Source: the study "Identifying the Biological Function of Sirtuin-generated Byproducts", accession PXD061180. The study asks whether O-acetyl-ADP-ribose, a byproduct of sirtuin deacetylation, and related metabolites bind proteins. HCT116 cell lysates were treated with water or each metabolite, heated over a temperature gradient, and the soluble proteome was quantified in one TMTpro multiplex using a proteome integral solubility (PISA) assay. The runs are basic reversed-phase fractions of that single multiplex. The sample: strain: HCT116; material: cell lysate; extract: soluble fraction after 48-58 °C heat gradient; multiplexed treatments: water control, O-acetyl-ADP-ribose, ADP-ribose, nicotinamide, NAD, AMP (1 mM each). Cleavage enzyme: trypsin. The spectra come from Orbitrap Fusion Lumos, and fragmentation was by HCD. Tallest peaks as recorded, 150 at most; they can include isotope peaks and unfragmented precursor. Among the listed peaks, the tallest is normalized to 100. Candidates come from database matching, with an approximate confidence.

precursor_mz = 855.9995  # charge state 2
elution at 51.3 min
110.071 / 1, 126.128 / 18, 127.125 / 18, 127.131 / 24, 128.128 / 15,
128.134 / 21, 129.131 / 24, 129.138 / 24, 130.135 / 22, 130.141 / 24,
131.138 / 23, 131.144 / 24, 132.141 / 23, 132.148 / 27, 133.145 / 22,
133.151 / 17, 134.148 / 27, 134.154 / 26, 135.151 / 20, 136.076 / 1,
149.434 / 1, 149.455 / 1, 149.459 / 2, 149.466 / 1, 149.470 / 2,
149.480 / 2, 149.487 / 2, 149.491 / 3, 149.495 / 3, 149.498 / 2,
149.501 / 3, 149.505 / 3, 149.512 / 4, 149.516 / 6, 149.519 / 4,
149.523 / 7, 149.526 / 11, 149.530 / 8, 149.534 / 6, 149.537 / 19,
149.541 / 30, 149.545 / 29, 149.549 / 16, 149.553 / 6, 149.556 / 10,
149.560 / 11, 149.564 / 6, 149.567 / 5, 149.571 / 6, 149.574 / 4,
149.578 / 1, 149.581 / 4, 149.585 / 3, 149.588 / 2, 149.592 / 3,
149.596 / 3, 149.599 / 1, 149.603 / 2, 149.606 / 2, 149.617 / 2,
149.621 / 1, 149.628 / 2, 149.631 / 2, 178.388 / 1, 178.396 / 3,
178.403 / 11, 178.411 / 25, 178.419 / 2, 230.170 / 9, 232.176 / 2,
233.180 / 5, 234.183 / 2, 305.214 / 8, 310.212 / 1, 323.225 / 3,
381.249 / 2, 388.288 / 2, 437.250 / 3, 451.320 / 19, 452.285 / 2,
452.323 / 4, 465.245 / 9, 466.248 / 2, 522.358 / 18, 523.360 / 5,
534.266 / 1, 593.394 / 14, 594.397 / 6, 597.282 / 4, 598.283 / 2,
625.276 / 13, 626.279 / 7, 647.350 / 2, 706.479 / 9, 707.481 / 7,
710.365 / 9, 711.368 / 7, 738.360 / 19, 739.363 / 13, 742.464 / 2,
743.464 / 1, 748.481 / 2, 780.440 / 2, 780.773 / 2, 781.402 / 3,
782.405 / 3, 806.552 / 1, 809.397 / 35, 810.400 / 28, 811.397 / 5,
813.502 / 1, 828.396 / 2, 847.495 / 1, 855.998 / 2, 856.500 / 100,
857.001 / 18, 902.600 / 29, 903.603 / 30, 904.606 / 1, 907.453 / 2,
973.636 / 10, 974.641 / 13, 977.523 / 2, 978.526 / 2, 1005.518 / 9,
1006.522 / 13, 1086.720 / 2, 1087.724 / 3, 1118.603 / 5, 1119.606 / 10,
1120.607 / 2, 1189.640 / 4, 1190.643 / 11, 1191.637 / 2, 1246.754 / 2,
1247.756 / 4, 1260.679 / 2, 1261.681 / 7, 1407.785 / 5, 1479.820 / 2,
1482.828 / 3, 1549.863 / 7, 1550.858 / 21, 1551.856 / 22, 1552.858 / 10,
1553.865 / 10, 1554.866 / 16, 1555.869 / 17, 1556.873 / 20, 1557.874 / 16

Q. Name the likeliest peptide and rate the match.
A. (tmtpro)-C(cam)C(cam)IAPVLAAK(tmtpro), probability 99%

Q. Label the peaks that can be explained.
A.
451.320	y1
522.358	y2
593.394	y3
706.479	y4
902.600	y6
973.636	y7
1086.720	y8
1246.754	y9
465.245	b1
625.276	b2
738.360	b3
809.397	b4
1005.518	b6
1118.603	b7
1189.640	b8
1260.679	b9
437.250	a1
597.282	a2
710.365	a3
781.402	a4
977.523	a6
855.998	prec 2+
310.212	internal PVL
381.249	internal IAPV
452.285	internal PVLAA
305.214	intact tag
126.128	reporter
127.125	reporter
127.131	reporter
128.128	reporter
128.134	reporter
129.131	reporter
129.138	reporter
130.135	reporter
130.141	reporter
131.138	reporter
131.144	reporter
132.141	reporter
132.148	reporter
133.145	reporter
133.151	reporter
134.148	reporter
134.154	reporter
135.151	reporter
452.323	y1 13C
466.248	b1 13C
523.360	y2 13C
594.397	y3 13C
598.283	a2 13C
626.279	b2 13C
707.481	y4 13C
711.368	a3 13C
739.363	b3 13C
782.405	a4 13C
810.400	b4 13C
811.397	b4 13C2
903.603	y6 13C
904.606	y6 13C2
978.526	a6 13C

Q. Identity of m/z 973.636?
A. It is y7 at m/z 973.636: the last 7 residues (APVLAAK), charge 1+.